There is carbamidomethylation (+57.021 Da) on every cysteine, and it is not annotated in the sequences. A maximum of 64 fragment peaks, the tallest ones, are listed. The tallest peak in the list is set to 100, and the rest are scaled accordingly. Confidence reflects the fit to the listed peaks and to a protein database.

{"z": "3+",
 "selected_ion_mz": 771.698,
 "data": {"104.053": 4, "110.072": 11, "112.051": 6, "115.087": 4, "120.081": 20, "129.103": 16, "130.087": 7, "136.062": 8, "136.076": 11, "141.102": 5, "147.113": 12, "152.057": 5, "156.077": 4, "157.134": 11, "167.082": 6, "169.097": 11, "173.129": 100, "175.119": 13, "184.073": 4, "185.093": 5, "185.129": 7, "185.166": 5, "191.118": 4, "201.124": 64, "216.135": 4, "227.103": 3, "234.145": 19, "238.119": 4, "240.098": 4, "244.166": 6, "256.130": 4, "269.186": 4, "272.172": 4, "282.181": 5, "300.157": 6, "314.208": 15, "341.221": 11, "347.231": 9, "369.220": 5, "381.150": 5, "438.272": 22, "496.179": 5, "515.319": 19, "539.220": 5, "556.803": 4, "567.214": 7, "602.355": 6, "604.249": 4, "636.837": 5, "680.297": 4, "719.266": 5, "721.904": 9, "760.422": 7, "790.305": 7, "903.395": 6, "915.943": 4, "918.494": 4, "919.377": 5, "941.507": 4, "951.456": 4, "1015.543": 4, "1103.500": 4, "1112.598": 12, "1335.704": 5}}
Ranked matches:
1) SLLADAGDHPGS[+79.9663]PPSASASPALSK - 0.99
Modifications: phosphorylation on S12 | Chemical formula: C95H154N27O38P | Theoretical neutral mass: 2312.0686 Da | Explained intensity: 64% | Cleavages seen: 11 of 23 | Protein's organism: Neurospora crassa | Measured neutral mass: 2312.072 Da | Peptide ends: one end was not made by the enzyme | Stretches of unproven order: S1-L2, A4-S12, S15-A16, S17-A18, P20-A21
Ions assigned:
| m/z | ion |
|---|---|
| 173.13 | a2+ |
| 201.12 | b2+ |
| 234.15 | y2+ |
| 515.32 | y5+ |
| 129.10 | y1-H2O+ |
| 314.21 | b3+ |
| 147.11 | y1+ |
| 1112.60 | y12+ |
| 110.07 | immonium H |
| 169.10 | int. PA |
| 157.13 | int. LA-CO |
| 347.23 | y3+ |
| 760.42 | y8+ |
| 185.13 | int. LA |
| 130.09 | y1-NH3+ |
| 167.08 | int. PS-H2O |
| 300.16 | int. LAD |
| 602.36 | y6+ |
| 1335.70 | y15-H3PO4+ |
| 185.09 | int. PS |
| 141.10 | int. PA-CO |
| 282.18 | int. PAL |
| 381.15 | int. AGDH |
| 256.13 | int. PSA |
| 915.94 | y20-H3PO4++ |
| 918.49 | y10+ |
| 556.80 | y12++ |
| 216.14 | y2-H2O+ |
| 1015.54 | y11+ |
| 951.46 | y21-H3PO4++ |
| 238.12 | int. PSA-H2O |

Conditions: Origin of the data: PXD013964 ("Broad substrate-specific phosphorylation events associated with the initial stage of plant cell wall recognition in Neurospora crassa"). The sample derives from Neurospora crassa. Cleaved with trypsin. The mass spectrometer used for acquisition was Q Exactive.